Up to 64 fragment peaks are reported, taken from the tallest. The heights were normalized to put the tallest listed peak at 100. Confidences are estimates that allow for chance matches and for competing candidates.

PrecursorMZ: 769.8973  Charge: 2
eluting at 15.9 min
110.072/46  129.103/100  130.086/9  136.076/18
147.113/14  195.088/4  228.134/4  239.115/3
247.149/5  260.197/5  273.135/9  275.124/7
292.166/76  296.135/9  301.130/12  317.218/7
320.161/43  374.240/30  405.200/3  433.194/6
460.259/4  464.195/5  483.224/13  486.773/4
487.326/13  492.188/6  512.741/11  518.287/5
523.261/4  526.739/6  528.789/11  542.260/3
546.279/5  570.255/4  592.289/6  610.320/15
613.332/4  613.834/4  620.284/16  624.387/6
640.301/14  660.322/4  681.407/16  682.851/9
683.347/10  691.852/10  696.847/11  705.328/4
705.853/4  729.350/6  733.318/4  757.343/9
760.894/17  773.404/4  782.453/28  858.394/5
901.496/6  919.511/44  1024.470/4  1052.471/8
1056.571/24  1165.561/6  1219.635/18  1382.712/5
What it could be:
* [Carbamidomethyl]-VYYHHTGHIGGIK, probability 90%
Modifications: carbamidomethylation on the N-terminus
Monoisotopic mass: 1537.7790 Da
Error: +0.7 ppm
Share of listed intensity explained: 90%
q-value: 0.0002
Neutral mass: 1537.780 Da
Order not shown by the fragments: none
Ion assignments: y1 (147.113), y2 (260.197), y3 (317.218), y4 (374.240), y5 (487.326), y6 (624.387), y7 (681.407), y8 (782.453), y9 (919.511), y9++ (460.259), y10 (1056.571), y10++ (528.789), y11 (1219.635), y11++ (610.320), y12++ (691.852), b2 (320.161), b3 (483.224), b4 (620.284), b5 (757.343), b6 (858.394), b8 (1052.471), b8++ (526.739), b9 (1165.561), b11++ (640.301), b12++ (696.847), y1-NH3 (130.086), y9-H2O (901.496), y12-H2O++ (682.851), a1 (129.103), a2 (292.166), a4 (592.289), a5 (729.350), a8 (1024.470), precursor-H2O++ (760.894), int GH (195.088), int IGG (228.134), int HT (239.115), int YH-CO (273.135), int HH (275.124), int HTG (296.135), int YH (301.130), int HHTG (433.194), int YYH (464.195), Imm-H (110.072), Imm-Y (136.076), y12-H2O++ isotope (683.347)

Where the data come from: The protease used was trypsin. Fragmentation was carried out by HCD.